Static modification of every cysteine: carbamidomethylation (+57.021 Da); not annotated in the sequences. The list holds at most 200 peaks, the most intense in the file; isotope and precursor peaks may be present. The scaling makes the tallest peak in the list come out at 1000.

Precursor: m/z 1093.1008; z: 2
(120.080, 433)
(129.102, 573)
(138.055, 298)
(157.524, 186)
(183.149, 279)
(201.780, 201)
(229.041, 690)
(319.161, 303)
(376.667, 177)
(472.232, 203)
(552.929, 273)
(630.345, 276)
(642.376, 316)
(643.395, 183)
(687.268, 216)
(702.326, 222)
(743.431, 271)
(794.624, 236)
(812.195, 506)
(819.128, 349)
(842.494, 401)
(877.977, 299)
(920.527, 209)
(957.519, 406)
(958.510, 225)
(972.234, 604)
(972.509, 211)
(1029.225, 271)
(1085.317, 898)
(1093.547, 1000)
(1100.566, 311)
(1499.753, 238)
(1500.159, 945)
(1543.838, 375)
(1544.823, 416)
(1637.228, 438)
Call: KISDSVLVDIKDTEPLIQTA, probability 90%
Molecular formula: C96H165N23O34
Precursor error: -0.9 ppm
Backbone bonds with an ion: 7 of 19
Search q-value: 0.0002
Protein match: T-complex protein 1 subunit epsilon (CCT5, P48643)
Location: 150-169
Species: Homo sapiens
Observed mass: 2184.187 Da
Stretches of unproven order: K1-I2, S3-V6, I10-E14, P15-I17, Q18-A20
Ion assignments:
b9	957.52
b8	842.49
b14	1543.84
y6	642.38
y3	319.16
b6	630.35
b7	743.43
y18 2+	972.51

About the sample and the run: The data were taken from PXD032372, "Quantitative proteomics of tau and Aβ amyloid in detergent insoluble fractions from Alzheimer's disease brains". The material is from Homo sapiens. Experimental condition: material: frontal cortex; clinical group: Alzheimer's disease. Digestion: Lys-N. Measured on Orbitrap Eclipse (HCD).